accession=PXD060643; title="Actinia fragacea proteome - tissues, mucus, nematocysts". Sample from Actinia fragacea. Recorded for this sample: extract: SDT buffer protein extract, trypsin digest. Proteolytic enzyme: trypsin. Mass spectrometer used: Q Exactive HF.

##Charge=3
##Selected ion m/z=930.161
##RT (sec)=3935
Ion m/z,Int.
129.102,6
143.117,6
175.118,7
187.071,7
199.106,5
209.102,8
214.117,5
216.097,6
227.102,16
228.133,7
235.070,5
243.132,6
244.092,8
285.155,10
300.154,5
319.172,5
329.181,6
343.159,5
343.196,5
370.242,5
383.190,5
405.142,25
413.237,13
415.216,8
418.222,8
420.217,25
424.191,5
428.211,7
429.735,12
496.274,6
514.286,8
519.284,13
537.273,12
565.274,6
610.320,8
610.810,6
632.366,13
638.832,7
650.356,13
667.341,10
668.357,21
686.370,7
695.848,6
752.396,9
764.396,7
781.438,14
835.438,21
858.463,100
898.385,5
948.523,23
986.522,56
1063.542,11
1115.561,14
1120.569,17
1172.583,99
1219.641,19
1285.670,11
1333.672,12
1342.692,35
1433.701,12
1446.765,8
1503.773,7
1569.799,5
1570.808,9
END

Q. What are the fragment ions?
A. y(8) (858.46) | y(12) (1172.58) | y(10) (986.52) | y(14) (1342.69) | y(4) (420.22) | b(9) (948.52) | b(8) (835.44) | b(12) (1219.64) | b(11) (1120.57) | internal-PE (227.10) | y(11) (1115.56) | b(6) (650.36) | y(6) (632.37) | y(5) (519.28) | b(5) (537.27) | b(14) (1333.67) | y(8)++ (429.74) | y(13) (1285.67) | b(10) (1063.54) | b(14)++ (667.34) | internal-GGLG (285.16) | y(17) isotope (1570.81) | b(16)++ (752.40) | b(2) (209.10) | b(8)++ (418.22) | b(15) (1446.77) | internal-GEG (244.09) | b(12)++ (610.32) | internal-GE (187.07) | b(16) (1503.77) | b(7) (764.40) | y(1) (175.12) | b(13)++ (638.83) | internal-IN (228.13) | internal-EI (243.13) | internal-SQI (329.18) | internal-SQ (216.10) | y(17) (1569.80) | internal-GVG (214.12) | internal-PE-CO (199.11) | b(4) (424.19) | internal-AID (300.15) | y(3) (319.17)

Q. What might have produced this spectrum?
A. AHSQIINAIDGVGGLGIGEGAPEIVTGSR
Match confidence: confident